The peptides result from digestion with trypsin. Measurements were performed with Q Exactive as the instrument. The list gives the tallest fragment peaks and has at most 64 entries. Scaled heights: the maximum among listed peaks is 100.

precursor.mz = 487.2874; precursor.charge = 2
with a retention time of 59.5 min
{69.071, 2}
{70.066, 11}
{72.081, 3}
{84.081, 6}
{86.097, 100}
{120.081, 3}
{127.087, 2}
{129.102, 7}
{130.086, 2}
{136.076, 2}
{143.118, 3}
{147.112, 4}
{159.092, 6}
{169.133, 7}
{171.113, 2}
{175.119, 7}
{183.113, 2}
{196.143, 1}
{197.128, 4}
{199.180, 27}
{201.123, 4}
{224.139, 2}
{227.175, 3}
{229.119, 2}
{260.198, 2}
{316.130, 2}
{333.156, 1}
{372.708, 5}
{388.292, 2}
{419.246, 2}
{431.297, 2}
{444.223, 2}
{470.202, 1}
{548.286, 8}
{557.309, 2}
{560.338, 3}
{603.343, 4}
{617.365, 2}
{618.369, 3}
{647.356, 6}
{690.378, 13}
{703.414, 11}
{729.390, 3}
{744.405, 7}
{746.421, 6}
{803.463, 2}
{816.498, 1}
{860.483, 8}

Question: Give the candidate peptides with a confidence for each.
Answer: LGISDSLIR - 99%

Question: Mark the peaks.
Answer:
m/z 175.119: y1
m/z 603.343: y5
m/z 690.378: y6
m/z 803.463: y7
m/z 860.483: y8
m/z 171.113: b2
m/z 143.118: a2
m/z 183.113: internal IS-H2O
m/z 199.180: internal LI-CO
m/z 201.123: internal IS
m/z 227.175: internal LI
m/z 86.097: immonium L/I
Another precursor seems to contribute: IDPVEMIR/2 at m/z 486.76, with b2 229.119, y3 419.246, y4 548.286, y5 647.356, y6 744.405